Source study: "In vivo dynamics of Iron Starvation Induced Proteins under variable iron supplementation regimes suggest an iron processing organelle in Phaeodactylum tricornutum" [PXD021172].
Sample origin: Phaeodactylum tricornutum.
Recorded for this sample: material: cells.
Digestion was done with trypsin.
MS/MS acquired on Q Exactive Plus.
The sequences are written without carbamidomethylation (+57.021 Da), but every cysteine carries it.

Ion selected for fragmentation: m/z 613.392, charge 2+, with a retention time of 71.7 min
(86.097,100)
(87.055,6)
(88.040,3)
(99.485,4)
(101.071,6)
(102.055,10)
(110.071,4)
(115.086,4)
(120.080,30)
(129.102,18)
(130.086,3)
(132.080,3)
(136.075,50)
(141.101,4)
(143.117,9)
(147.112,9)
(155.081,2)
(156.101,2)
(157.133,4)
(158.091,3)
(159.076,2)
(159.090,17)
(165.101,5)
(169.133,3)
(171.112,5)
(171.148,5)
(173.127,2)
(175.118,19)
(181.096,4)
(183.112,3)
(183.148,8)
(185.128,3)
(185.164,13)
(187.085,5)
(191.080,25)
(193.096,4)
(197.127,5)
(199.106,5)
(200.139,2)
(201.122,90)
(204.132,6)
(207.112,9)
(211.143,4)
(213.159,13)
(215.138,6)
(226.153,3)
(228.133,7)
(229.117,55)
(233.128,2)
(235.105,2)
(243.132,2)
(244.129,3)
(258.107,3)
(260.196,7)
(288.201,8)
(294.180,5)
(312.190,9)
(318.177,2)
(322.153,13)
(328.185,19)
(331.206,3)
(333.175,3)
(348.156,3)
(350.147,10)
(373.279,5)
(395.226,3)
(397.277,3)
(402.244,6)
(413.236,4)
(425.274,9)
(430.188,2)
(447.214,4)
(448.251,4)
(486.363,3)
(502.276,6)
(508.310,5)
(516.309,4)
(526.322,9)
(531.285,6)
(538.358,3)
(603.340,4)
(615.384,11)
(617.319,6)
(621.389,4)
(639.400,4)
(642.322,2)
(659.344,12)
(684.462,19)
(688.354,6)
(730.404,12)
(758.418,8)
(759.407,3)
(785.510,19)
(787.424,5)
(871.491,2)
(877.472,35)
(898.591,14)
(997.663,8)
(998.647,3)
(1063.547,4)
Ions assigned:
immonium L/I 86.097
a(1) 88.040
y(1)-H2O 129.102
y(1)-NH3 130.086
y(1) 147.112
a(2) 201.122
b(2) 229.117
y(2) 260.196
int. LTP-H2O 294.180
int. LTP 312.190
b(3) 328.185
y(3) 373.279
int. LTPT 413.236
int. PTLI 425.274
y(4) 486.363
int. PTLIL 538.358
y(6) 684.462
y(7) 785.510
y(8) 898.591
y(9) 997.663
Possible peptides: {"DIVLTPTLILK": "almost certain, 99%"}
Modifications: none
Source protein: Major facilitator superfamily (MFS) profile domain-containing protein (PTTT1_LOCUS11689, A0A8J9SHL7)
Position in protein: 337-347
Order not shown by the fragments: D1-I2, P6-T7
Likely also present: YWFDVVELR (2+, m/z 613.81): y(1) 175.118, y(2) 288.201, b(2) 350.147, y(4) 516.309, y(5) 615.384, y(6) 730.404, y(7) 877.472, y(8) 1063.547